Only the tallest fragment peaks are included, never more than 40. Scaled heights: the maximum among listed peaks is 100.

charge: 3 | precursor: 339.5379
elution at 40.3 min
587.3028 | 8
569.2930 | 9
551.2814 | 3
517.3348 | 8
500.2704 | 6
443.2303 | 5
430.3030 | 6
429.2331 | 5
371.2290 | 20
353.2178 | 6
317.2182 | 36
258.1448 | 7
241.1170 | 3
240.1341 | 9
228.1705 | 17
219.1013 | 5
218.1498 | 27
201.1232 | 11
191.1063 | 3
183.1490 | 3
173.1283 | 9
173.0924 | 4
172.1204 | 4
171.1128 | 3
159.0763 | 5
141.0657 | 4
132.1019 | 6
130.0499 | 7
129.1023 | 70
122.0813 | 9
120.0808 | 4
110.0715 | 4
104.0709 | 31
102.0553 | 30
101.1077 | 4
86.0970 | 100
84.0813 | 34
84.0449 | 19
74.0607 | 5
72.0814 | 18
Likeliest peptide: KEIESIVKA, 0.99
Formula: C45H81N11O15; Calculated mass: 1015.5914 Da; Precursor error: +0.5 ppm; Explained intensity: 67%; Bond coverage: 6 of 8; Organism: Homo sapiens; Measured neutral mass: 1015.592 Da; Residues whose order the peaks leave open: K1-E2, K8-A9
Labelled peaks: 72.0814: V immonium | 84.0449: E-H2O immonium | 84.0813: K-NH3 immonium | 86.0970: L/I immonium | 101.1077: a_1 | 102.0553: E immonium | 201.1232: y_2-NH3 | 218.1498: y_2 | 228.1705: internal VK | 240.1341: b_2-H2O | 241.1170: b_2-NH3 | 258.1448: b_2 | 317.2182: y_3 | 353.2178: b_3-H2O | 371.2290: b_3 | 429.2331: internal ESIV | 430.3030: y_4 | 500.2704: b_4 | 517.3348: y_5 | 569.2930: b_5-H2O | 587.3028: b_5

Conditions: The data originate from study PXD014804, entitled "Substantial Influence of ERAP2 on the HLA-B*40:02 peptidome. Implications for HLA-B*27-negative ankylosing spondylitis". The origin of the sample is Homo sapiens. Experimental condition: strain: HMy2.C1R transfected with HLA-B*40:02; material: B lymphoblastoid cells; extract: HLA class I-bound peptides (W6/32 immunoaffinity, acid elution). Measurement was carried out with no protease digestion. Spectra from Q Exactive, fragmentation method HCD.